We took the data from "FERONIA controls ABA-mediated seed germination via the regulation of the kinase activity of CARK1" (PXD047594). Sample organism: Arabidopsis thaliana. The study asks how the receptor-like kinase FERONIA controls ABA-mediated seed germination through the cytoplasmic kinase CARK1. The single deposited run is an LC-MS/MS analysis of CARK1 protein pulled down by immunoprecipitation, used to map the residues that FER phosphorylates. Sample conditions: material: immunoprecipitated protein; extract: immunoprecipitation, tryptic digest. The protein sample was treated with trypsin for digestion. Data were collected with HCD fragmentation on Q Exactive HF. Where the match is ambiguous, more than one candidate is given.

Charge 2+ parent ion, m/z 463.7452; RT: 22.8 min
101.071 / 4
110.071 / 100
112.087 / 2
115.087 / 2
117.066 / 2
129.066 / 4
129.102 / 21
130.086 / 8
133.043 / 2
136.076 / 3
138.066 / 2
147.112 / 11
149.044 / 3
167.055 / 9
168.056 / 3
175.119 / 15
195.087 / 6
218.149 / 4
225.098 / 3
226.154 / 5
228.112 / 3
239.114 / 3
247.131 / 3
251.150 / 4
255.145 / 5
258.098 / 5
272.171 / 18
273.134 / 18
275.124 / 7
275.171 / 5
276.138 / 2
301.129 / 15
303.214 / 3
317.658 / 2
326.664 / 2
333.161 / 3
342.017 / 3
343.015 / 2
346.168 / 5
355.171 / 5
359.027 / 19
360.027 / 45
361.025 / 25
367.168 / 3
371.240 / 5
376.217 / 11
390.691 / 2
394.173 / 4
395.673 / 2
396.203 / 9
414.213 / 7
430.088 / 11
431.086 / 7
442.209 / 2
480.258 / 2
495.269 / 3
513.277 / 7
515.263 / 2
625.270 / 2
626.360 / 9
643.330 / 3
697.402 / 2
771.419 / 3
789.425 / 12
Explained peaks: internal GA-CO (101.071), H immonium (110.071), internal GA (129.066), y1-H2O (129.102), y1-NH3 (130.086), Y immonium (136.076), y1 (147.112), y2 (218.149), internal HT (239.114), internal LH (251.150), a2 (273.134), y3 (275.171), b4^2 (276.138), b2 (301.129), b5-H2O^2 (317.658), b5^2 (326.664), b6-H2O^2 (346.168), b6^2 (355.171), internal HTGA (367.168), y4 (376.217), b7^2 (390.691), b3-H2O (396.203), b3 (414.213), y5-H2O (495.269), y5 (513.277), internal YLHT (515.263), y6 (626.360), y7-H2O (771.419), y7 (789.425)
Best match: HYLHTGAK
P(correct): 0.99
Modifications: none
Chemical formula: C42H63N13O11
Monoisotopic mass: 925.4770 Da
Explained intensity: 55%
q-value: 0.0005
Measured neutral mass: 925.476 Da
Order not shown by the fragments: none